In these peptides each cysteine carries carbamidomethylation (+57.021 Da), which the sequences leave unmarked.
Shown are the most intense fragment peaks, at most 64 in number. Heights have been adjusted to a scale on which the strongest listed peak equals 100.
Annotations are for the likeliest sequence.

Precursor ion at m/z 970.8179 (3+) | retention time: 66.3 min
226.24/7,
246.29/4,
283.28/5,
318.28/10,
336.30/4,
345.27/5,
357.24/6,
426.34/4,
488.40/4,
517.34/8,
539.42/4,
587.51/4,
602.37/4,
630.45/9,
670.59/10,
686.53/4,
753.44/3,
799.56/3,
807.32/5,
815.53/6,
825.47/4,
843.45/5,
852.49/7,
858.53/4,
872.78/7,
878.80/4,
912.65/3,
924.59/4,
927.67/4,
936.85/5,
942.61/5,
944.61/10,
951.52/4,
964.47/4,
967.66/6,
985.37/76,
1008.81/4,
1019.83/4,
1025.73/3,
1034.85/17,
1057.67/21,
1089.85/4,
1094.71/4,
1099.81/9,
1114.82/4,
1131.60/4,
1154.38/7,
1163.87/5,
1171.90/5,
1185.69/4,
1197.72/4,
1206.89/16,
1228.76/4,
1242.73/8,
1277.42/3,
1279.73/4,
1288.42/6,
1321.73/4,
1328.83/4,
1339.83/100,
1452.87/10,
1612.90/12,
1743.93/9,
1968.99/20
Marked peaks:
- 246.29: y2
- 488.40: y4
- 587.51: y5
- 686.53: y6
- 815.53: y7
- 944.61: y8
- 1057.67: y9
- 1185.69: y10
- 1242.73: y11
- 1339.83: y12
- 670.59: y12²⁺
- 1452.87: y13
- 1612.90: y14
- 1743.93: y15
- 872.78: y15²⁺
- 1968.99: y17
- 985.37: y17²⁺
- 1034.85: y18²⁺
- 1206.89: y21²⁺
- 1288.42: y22²⁺
- 336.30: b3
- 843.45: b7
- 357.24: y3-H2O
- 1321.73: y12-H2O
- 1025.73: y18-H2O²⁺
- 1197.72: y21-H2O²⁺
- 318.28: b3-H2O
Peptide candidates:
  TSFYSQEVPQMCIPGKIEEVVLEAR	0.99
Precursor mass error: +0.5 ppm; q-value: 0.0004; Protein match: Glycogen debranching enzyme (AGL, A0A6J0UQ06); Location: 755-779; Species: Pogona vitticeps; Observed mass: 2909.432 Da; Order taken from the database: T1-F3, S5-E7, P9-Q10, L22-E23, A24-R25

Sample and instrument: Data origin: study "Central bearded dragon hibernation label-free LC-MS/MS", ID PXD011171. Source organism: Pogona vitticeps. Peptides were generated by digestion with trypsin. Instrument used: Orbitrap Fusion Lumos. Fragment m/z values are accurate only to about 0.5.